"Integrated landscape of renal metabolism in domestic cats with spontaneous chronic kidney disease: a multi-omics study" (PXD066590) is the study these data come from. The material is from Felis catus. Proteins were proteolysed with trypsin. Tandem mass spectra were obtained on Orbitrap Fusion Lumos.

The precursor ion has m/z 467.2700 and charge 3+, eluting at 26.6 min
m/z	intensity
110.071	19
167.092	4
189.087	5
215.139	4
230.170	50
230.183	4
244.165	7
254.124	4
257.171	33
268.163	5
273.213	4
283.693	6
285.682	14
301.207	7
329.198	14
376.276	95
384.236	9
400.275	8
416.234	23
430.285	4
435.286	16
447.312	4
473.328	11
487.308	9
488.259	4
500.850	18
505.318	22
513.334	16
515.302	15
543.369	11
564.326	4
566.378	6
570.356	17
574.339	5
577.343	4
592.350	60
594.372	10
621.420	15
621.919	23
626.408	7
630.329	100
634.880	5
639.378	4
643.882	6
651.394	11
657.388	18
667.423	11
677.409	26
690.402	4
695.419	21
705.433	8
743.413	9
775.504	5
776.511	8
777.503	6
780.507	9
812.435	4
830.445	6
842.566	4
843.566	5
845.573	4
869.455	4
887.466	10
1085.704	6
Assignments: 376.276 = y1, 513.334 = y2, 257.171 = y2²⁺, 570.356 = y3, 285.682 = y3²⁺, 657.388 = y4, 329.198 = y4²⁺, 301.207 = b1, 416.234 = b2, 515.302 = b3, 630.329 = b4, 743.413 = b5, 830.445 = b6, 887.466 = b7, 639.378 = y4-H2O, 812.435 = b6-H2O, 869.455 = b7-H2O, 273.213 = a1, 487.308 = a3, 110.071 = Imm-H, 230.170 = whole tag
ID: [TMT6plex]-ADVDISGHK[TMT6plex]
Reliability: high
Mods: a TMT 6/10/11-plex tag on the N-terminus and a TMT 6/10/11-plex tag on K9 | Formula: C55[13C]8H104N14[15N]2O19 | Calculated mass: 1398.7873 Da | Cleavages seen: 8 of 8 | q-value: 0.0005 | Species: Felis catus | Neutral mass: 1398.788 Da | Order not shown by the fragments: none